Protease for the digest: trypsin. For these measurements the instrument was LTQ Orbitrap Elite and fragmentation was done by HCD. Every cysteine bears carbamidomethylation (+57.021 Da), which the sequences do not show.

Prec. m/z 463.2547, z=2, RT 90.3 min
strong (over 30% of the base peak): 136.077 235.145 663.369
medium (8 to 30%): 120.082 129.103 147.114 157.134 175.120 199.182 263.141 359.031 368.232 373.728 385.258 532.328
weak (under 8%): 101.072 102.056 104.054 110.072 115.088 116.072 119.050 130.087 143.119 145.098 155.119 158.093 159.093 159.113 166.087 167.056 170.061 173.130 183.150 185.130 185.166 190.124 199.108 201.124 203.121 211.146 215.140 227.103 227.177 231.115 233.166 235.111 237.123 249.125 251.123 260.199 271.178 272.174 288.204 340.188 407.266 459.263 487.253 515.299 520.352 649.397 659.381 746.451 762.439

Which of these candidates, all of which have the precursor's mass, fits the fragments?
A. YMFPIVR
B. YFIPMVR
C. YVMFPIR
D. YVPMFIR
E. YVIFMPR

YVMFPIR, option C. The b and y ion matches total 2 for A, 2 for B, 7 for C, 5 for D and 5 for E.

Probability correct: 0.99
Annotated peaks: 175.120 -> y1+ | 288.204 -> y2+ | 385.258 -> y3+ | 532.328 -> y4+ | 663.369 -> y5+ | 762.439 -> y6+ | 263.141 -> b2+ | 158.093 -> y1-NH3+ | 271.178 -> y2-NH3+ | 368.232 -> y3-NH3+ | 515.299 -> y4-NH3+ | 235.145 -> a2+ | 183.150 -> int PI-CO | 203.121 -> int VM-CO | 211.146 -> int PI | 231.115 -> int VM | 104.054 -> Imm-M | 120.082 -> Imm-F | 136.077 -> Imm-Y